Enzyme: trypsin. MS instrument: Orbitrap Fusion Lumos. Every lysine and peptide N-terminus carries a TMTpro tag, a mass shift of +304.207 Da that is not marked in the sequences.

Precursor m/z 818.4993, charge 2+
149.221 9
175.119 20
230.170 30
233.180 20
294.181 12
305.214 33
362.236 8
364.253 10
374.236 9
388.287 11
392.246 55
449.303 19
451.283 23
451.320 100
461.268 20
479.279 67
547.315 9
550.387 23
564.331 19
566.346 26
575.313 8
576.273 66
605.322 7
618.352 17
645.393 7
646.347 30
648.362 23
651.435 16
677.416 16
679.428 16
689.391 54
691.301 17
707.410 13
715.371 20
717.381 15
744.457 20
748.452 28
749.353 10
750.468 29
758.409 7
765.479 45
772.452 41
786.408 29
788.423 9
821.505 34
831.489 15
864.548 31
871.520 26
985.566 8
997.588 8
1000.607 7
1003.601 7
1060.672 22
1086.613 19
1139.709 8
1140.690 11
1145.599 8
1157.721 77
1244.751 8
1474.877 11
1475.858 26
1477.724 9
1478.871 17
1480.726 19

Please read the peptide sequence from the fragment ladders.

At charge 2+, a precursor m/z of 818.4993 gives a neutral mass of 1634.984 Da.

y ions in order from the C-terminus, measured from water plus a proton (19.018):
y1 451.320: +432.302 = K(+304.21)
y2 550.387: +99.067 = V
y3 651.435: +101.048 = T
y4 765.479: +114.044 = N
y5 864.548: +99.069 = V
y7 1060.672: +196.124 = a gap (could be P + V, in either order)
y8 1157.721: +97.049 = P
y9 1244.751: +87.030 = S
From the last y ion up to MH+: 391.24 = S with the terminal +304.21

Take a proton (1.007) as the start and read the b series from the N-terminus:
b1 392.246: +391.239 = S with the terminal +304.21
b2 479.279: +87.033 = S
b? 772.452: +293.173 = a gap (could be H + R, in either order)
b? 871.520: +99.068 = V
b? 985.566: +114.046 = N
b? 1086.613: +101.047 = T
Subtracting water and the last b ion from MH+: 531.37 = a gap (could be K(+304.21) + V, in either order)

Putting the steps together: SSP<196.124>VNTVK. This is not a full sequence.

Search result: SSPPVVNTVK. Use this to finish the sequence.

- PV: calculated 196.121, observed 196.124
Calculated mass 1634.985 Da; observed 1634.984 Da.

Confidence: 0.99
Annotated peaks: internal PPV = 294.181; intact tag = 305.214; a1+ = 364.253; b1+ = 392.246; a2+ = 451.283; y1+ = 451.320; b2-H2O+ = 461.268; b2+ = 479.279; y2+ = 550.387; y3+ = 651.435; a5+ = 744.457; y4-NH3+ = 748.452; y4+ = 765.479; b5+ = 772.452; y5+ = 864.548; b6+ = 871.520; b7+ = 985.566; y7+ = 1060.672; b8+ = 1086.613; y8-H2O+ = 1139.709; y8-NH3+ = 1140.690; y8+ = 1157.721; y9+ = 1244.751